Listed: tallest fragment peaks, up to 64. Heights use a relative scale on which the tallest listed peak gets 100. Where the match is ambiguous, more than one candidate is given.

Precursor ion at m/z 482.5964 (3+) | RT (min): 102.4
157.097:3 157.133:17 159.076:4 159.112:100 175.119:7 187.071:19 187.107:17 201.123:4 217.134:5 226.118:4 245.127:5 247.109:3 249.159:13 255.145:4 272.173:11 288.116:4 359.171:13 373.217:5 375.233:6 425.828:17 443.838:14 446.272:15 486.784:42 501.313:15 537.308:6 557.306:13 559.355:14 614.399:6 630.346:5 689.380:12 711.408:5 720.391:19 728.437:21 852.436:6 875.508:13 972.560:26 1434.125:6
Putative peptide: SVGETPFNLKTPR [0.99]
Chemical formula: C64H104N18O20 | Calculated mass: 1444.7674 Da | Precursor mass error: -0.0 ppm | Bond coverage: 10 of 12 | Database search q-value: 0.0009 | Precursor neutral mass: 1444.767 Da | Order not shown by the fragments: S1-V2, G3-E4
Interpreted peaks:
- internal-VG, 157.097
- internal-GE-28, 159.076
- a2, 159.112
- y1, 175.119
- internal-GE, 187.071
- b2, 187.107
- internal-PF-28, 217.134
- b3-18, 226.118
- internal-PF, 245.127
- y2-17, 255.145
- y2, 272.173
- internal-GET, 288.116
- internal-PFN, 359.171
- y3, 373.217
- y8(2+), 486.784
- y4, 501.313
- y9(2+), 537.308
- y5, 614.399
- y11(2+), 630.346
- y6-17, 711.408
- y6, 728.437
- y7, 875.508
- y8, 972.560

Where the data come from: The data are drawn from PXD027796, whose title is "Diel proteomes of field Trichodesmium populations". Sample details: organism: Trichodesmium; material: colonies of mixed morphology; setting: open ocean surface, subtropical Atlantic; extract: SDS protein extract, tryptic digest. Proteins were subjected to digestion with trypsin. The mass spectrometer was Q Exactive HF.